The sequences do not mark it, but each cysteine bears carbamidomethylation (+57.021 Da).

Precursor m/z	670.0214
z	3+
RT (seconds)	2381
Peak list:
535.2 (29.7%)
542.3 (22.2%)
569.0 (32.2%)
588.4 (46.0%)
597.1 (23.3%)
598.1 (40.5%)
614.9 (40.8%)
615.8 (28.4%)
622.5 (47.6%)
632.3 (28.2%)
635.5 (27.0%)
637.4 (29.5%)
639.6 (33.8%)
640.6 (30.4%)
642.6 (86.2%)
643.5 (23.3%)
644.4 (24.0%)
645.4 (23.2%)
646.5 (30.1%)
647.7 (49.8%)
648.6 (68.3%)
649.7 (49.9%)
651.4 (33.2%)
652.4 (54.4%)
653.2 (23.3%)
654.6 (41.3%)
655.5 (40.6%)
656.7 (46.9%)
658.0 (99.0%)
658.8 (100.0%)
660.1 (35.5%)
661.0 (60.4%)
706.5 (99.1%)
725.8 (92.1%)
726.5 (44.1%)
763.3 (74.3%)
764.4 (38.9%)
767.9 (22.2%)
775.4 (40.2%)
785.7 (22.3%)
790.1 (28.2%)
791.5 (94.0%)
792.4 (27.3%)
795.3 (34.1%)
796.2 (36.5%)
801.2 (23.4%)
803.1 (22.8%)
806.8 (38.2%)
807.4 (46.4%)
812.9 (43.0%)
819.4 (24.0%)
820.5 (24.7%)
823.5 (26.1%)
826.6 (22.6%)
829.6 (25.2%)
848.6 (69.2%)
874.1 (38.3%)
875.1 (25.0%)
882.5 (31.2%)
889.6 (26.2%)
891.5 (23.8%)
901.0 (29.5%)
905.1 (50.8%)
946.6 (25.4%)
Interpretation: QALNGLSQLTYSSGSPTKR 99%
PTMs: none
Calculated mass: 2007.0385 Da
Share of listed intensity explained: 19%
Bonds covered: 9 of 18
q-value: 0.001
Measured neutral mass: 2007.042 Da
Order taken from the database: Q1-A2, S7-L9, T10-Y11, S12-G14, S15-P16, T17-R19
Marked peaks:
* 588.4 = y5+
* 819.4 = y8+
* 542.3 = y10++
* 706.5 = y13++
* 763.3 = y14++
* 791.5 = y15++
* 848.6 = y16++
* 905.1 = y17++
* 803.1 = b16++

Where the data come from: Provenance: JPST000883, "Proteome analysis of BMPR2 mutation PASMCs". organism=Mus musculus. The digest was prepared with trypsin. The instrument used was Orbitrap Fusion ETD. Fragment masses are of low resolution, good to about 0.5 m/z.